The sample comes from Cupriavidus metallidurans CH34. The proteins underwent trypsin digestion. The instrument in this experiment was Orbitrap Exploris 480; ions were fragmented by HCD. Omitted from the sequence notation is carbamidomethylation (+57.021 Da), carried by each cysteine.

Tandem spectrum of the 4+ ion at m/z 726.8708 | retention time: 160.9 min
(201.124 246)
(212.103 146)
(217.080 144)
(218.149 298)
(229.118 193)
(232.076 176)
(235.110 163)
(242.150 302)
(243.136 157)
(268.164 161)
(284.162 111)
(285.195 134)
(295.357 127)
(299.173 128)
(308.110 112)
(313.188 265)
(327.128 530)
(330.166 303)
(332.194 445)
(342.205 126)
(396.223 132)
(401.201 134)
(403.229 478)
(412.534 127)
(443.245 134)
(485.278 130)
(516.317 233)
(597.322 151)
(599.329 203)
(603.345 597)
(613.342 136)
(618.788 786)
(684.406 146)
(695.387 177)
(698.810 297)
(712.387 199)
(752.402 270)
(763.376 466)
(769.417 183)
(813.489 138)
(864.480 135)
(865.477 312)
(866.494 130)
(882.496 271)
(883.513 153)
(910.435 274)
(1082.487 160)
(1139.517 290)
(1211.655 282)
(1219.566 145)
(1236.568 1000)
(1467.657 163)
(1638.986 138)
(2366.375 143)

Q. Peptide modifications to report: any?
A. Nope.

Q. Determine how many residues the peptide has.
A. 29 residues.

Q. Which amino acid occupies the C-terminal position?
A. That is lysine (K).

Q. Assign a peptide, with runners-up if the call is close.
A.
  AGLATANIGLLTDIIACPGGDFCSLANAK 0.99

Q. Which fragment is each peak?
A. 201.124: y2-NH3, 212.103: internal-PGG, 217.080: internal-TD, 218.149: y2, 229.118: internal-DI, 232.076: internal-AC, 242.150: b3, 299.173: internal-ANI, 313.188: b4, 327.128: internal-PGGD, 330.166: internal-LTD, 332.194: y3, 342.205: internal-DII, 396.223: b5-H2O, 403.229: y4, 485.278: b6, 516.317: y5, 603.345: y6, 618.788: y12²⁺, 684.406: a8, 698.810: y13²⁺, 712.387: b8, 752.402: b9-NH3, 763.376: y7, 769.417: b9, 864.480: b10-H2O, 865.477: b10-NH3, 882.496: b10, 910.435: y8, 1082.487: y10, 1139.517: y11, 1211.655: b13, 1236.568: y12, 1467.657: y14

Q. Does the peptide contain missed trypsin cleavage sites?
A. No, none.

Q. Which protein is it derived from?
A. Sulfite reductase, beta subunit (Hemoprotein with two 4Fe-4S domains) (cysI, Q1LJI7), residues 400 to 428.

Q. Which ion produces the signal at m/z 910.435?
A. The annotation at m/z 910.435 is y8, which stands for the last 8 residues (FCSLANAK), charge 1+.

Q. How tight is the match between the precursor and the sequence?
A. Calc. m/z 726.8703, error +0.7 ppm.